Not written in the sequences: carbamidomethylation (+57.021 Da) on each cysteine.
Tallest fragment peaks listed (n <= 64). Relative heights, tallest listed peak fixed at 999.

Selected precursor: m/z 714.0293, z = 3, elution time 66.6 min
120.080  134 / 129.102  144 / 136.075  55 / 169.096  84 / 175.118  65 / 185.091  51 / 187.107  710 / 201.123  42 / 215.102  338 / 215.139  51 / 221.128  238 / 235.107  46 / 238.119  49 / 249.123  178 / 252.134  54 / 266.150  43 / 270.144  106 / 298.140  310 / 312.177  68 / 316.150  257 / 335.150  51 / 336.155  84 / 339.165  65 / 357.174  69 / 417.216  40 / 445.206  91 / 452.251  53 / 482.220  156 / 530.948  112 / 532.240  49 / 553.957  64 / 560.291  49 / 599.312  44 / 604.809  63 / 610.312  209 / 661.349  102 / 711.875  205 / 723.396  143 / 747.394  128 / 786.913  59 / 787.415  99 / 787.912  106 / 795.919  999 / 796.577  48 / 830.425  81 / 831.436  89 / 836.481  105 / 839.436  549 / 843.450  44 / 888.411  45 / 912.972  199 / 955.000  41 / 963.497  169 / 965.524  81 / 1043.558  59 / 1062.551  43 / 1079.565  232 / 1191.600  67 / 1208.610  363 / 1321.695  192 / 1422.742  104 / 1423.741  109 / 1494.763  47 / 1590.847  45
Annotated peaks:
795.92,y13++
187.11,a2
839.44,y14++
1208.61,y9
215.10,b2
298.14,b3-H2O
316.15,b3
221.13,int(TF-CO)
1079.57,y8
610.31,y4
711.88,y11++
912.97,y15++
1321.70,y10
249.12,int(TF)
963.50,y16++
482.22,y3
723.40,y5
120.08,F immonium
747.39,y12++
1423.74,y11 isotope
787.91,y13-H2O++ 2nd isotope
270.14,int(PAT)
836.48,y6
1422.74,y11
661.35,y10++
787.42,y13-H2O++ isotope
445.21,b4-H2O
336.16,int(TFS)
169.10,int(PA)
830.43,y14-H2O++
965.52,y7
357.17,int(IEN)
339.17,int(IEN-H2O)
175.12,y1
604.81,y9++
786.91,y13-H2O++
252.13,int(PAT-H2O)
215.14,int(TI)
335.15,y2
185.09,int(SP)
532.24,b5-H2O
235.11,int(FS)
201.12,int(VT)
Likeliest peptide: DVTFSPATIENELIKFCR [0.99]
Mods: only the fixed ones | Calculated mass: 2139.0670 Da | Matched intensity: 86% | Backbone bonds with an ion: 16 of 17 | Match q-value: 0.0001 | Protein match: Mesencephalic astrocyte-derived neurotrophic factor (MANF, P55145) | Residues: 48-65

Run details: This sample is of Homo sapiens origin. The sample: strain: HAP1; material: cells; genotype: ADO knockout, transfected with JUNB-FLAG plasmid; health: chronic myelogenous leukemia derived cell line; treatment: non-targeting control siRNA; dose: 25 nM siRNA; medium: IMDM; extract: JUNB-FLAG immunoprecipitation (Flag-Trap), Arg-C digest. Fragment spectra were generated by HCD and measured on Orbitrap Eclipse.